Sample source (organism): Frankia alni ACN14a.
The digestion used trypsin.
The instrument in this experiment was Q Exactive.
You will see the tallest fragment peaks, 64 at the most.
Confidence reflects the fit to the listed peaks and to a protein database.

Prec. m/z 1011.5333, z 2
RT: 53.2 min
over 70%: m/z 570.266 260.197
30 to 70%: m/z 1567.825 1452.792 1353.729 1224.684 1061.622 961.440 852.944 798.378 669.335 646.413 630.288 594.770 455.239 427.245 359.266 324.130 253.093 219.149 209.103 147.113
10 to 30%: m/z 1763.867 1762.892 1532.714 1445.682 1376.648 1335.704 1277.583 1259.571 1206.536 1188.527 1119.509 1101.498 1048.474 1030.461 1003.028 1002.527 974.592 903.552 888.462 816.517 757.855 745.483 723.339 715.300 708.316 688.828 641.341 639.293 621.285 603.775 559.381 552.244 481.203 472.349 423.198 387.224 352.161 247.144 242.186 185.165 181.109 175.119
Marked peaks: {"147.113": "y1 +K", "260.197": "y2 +L", "359.266": "y3 +V", "472.349": "y4 +L", "559.381": "y5 +S", "646.413": "y6 +S", "745.483": "y7 +V", "816.517": "y8 +A", "903.552": "y9 +S", "974.592": "y10 +A", "1061.622": "y11 +S", "1224.684": "y12 +Y", "1353.729": "y13 +E", "1452.792": "y14 +V", "1567.825": "y15 +D", "852.944": "y16++ +H", "888.462": "y17++ +A", "247.144": "b2 +FV", "455.239": "b4 +AH", "570.266": "b5 +D", "669.335": "b6 +V", "798.378": "b7 +E", "961.440": "b8 +Y", "1048.474": "b9 +S", "1119.509": "b10 +A", "1206.536": "b11 +S", "603.775": "b11++", "1277.583": "b12 +A", "639.293": "b12++", "1376.648": "b13 +V", "688.828": "b13++", "242.186": "y2-H2O", "1335.704": "y13-H2O", "1030.461": "b9-H2O", "1101.498": "b10-H2O", "1188.527": "b11-H2O", "594.770": "b11-H2O++", "1259.571": "b12-H2O", "630.288": "b12-H2O++", "1445.682": "b14-H2O", "723.339": "b14-H2O++", "1532.714": "b15-H2O", "219.149": "a2", "427.245": "a4", "641.341": "a6", "1002.527": "precursor-H2O++", "181.109": "internal AH-CO", "209.103": "internal AH", "253.093": "internal HD", "324.130": "internal AHD", "352.161": "internal HDV", "387.224": "internal VSSL", "423.198": "internal VAHD", "481.203": "internal HDVE", "1003.028": "precursor-H2O++ isotope"}
Potential peptides:
- FVAHDVEYSASAVSSLVLK	confident
Monoisotopic mass: 2021.0470 Da
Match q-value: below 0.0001
Protein match: Uncharacterized protein (FRAAL5893, Q0RDF1)
Position in protein: 82-100
Species: Frankia alni
Precursor neutral mass: 2021.052 Da
Residues whose order the peaks leave open: F1-V2